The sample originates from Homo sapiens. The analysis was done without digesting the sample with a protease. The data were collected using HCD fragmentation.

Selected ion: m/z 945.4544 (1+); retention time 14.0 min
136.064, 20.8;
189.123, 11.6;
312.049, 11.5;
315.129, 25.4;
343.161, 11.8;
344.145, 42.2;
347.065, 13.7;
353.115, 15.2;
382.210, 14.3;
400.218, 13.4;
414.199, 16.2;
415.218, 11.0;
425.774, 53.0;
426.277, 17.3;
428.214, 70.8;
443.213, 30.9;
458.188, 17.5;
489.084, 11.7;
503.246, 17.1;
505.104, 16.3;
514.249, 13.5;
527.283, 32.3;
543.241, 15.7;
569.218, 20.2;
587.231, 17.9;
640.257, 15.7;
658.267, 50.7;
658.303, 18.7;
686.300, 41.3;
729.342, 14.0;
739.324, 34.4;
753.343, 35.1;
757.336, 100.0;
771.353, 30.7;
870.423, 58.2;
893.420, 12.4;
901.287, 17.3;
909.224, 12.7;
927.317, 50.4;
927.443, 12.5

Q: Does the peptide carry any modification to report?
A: No, none to report.

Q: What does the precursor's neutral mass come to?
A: 944.447 Da = 1 × (m/z − 1.00728).

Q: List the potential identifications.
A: VDEVGGEALG - 99%

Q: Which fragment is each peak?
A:
ion	m/z
y2	189.123
y6	503.246
b3	344.145
b4	443.213
b7	686.300
b8	757.336
b9	870.423
y5-H2O	428.214
b8-H2O	739.324
a4	415.218
a7	658.303
a8	729.342
precursor-H2O	927.443
GGEA internal	315.129
EVGG internal	343.161

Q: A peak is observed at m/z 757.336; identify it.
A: m/z 757.336 is labelled b8, which refers to the first 8 residues (VDEVGGEA), charge 1+.

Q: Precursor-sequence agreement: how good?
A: With a calculated m/z of 945.4524, the error comes to +2.2 ppm.

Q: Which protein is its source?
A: Hemoglobin subunit beta (HBB, P68871), residues 21 to 30 (other genes whose proteins hold it: 2).